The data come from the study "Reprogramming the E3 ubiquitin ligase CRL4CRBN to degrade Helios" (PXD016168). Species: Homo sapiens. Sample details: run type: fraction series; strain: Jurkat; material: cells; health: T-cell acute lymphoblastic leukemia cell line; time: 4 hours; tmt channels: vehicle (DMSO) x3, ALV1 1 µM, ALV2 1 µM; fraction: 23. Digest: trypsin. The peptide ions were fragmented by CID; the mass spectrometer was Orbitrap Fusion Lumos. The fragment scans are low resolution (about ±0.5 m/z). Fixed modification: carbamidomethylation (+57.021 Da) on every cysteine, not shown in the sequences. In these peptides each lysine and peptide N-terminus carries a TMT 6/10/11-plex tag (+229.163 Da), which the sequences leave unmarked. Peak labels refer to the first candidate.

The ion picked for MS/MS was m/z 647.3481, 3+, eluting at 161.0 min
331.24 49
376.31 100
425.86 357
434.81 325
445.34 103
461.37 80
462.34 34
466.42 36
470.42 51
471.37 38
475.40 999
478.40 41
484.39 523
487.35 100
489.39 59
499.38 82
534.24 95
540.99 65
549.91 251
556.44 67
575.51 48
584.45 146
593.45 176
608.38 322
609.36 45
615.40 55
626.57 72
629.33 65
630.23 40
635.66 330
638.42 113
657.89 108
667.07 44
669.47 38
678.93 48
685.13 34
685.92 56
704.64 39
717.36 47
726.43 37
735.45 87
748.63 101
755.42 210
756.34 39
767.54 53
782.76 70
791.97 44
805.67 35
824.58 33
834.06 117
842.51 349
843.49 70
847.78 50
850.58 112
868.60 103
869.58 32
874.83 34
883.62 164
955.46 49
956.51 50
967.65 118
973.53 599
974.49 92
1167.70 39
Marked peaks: 331.24 is y3 | 445.34 is y4 | 608.38 is y5 | 755.42 is y6 | 842.51 is y7 | 973.53 is y8 | 487.35 is y8++ | 499.38 is b3 | 556.44 is b4 | 767.54 is b6 | 868.60 is b7 | 434.81 is b7++ | 967.65 is b8 | 484.39 is b8++ | 549.91 is b9++ | 593.45 is b10++ | 667.07 is b11++ | 748.63 is b12++ | 805.67 is b13++ | 834.06 is b14++ | 883.62 is b15++ | 956.51 is y8-NH3 | 850.58 is b7-H2O | 475.40 is b8-H2O++ | 1167.70 is b10-H2O | 584.45 is b10-H2O++ | 657.89 is b11-H2O++ | 609.36 is y5 iso1 | 756.34 is y6 iso1 | 843.49 is y7 iso1 | 869.58 is b7 iso1 | 974.49 is y8 iso1
Best match: VAVGPNTVMSFYNGVR (0.99)
Modifications: only the fixed ones; Chemical formula: C84[13C]4H139N22[15N]O24S; Calculated mass: 1939.0189 Da; Explained intensity: 71%; Source protein: Histone-lysine N-methyltransferase SETD7 (SETD7, Q8WTS6); Taxon: Homo sapiens; Neutral mass: 1939.022 Da; Order taken from the database: V1-V3, P5-N6